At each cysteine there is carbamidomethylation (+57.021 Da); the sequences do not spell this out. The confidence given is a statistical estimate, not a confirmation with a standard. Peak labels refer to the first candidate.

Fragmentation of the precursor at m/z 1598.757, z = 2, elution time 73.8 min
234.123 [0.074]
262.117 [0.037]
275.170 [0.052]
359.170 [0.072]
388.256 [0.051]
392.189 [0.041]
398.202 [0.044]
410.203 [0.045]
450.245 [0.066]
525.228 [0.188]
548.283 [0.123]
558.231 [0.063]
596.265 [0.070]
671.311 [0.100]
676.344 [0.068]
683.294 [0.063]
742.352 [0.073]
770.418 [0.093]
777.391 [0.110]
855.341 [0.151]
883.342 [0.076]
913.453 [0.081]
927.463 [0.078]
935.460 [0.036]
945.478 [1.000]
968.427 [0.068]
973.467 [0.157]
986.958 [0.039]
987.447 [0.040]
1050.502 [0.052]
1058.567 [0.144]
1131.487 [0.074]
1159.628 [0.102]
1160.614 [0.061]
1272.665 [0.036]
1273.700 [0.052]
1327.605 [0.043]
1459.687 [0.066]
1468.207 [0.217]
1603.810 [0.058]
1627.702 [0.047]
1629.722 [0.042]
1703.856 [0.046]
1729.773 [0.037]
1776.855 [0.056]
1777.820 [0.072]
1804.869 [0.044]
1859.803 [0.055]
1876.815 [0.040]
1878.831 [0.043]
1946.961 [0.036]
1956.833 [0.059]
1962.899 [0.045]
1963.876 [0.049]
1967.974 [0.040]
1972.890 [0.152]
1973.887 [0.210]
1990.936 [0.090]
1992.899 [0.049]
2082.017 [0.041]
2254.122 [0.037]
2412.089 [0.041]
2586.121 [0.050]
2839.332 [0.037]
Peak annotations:
945.48,y9
1468.21,y28 2+
525.23,PPSQD internal
1058.57,y10
548.28,y5
777.39,y7
1159.63,y11
671.31,b6
927.46,y9-H2O
234.12,a2
359.17,b3
596.27,PPSQDA internal
676.34,y6
1459.69,y28-NH3 2+
558.23,PATQC internal
275.17,y3
388.26,y4
1703.86,y16
410.20,PPSQ internal
398.20,PATQ internal
1967.97,y18
262.12,b2
Top candidate: NFPPSQDASGDLYTTSS[+27.9949]QLTLPATQCLAGK
Confidence in the match: 15%
Other possibilities: NFPPSQDASGDLYTTS[+27.9949]SQLTLPATQCLAGK (15%); NFPPSQDASGDLYTT[+27.9949]SSQLTLPATQCLAGK (10%)

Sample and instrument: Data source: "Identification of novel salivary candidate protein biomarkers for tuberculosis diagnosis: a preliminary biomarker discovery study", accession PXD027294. Source species: Homo sapiens. Saliva from people presenting with symptoms suggestive of tuberculosis was profiled by label-free shotgun proteomics to find candidate diagnostic protein biomarkers. Eleven confirmed TB cases were age-matched with eleven patients with other respiratory diseases, and pooled TB and non-TB samples were also run. Sample details: material: saliva. The sample was digested using trypsin. Recorded with HCD fragmentation (instrument: Q Exactive).